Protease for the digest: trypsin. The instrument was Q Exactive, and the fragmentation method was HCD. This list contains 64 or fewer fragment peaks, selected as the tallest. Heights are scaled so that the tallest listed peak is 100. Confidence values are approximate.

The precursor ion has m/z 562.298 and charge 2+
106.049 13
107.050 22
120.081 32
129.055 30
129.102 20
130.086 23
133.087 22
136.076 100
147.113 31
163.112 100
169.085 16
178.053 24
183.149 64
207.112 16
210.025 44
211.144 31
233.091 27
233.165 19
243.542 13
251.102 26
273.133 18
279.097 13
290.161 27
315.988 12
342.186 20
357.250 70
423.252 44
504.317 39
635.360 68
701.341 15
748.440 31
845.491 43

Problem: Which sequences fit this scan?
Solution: YDPIMFPLK
Estimated confidence: 99%

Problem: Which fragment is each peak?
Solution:
Imm-F: 120.081
y1-H2O: 129.102
y1-NH3: 130.086
Imm-Y: 136.076
y1: 147.113
int. PI-CO: 183.149
int. PI: 211.144
a2: 251.102
b2: 279.097
int. PIM: 342.186
y3: 357.250
y7++: 423.252
y4: 504.317
y5: 635.360
y6: 748.440
y7: 845.491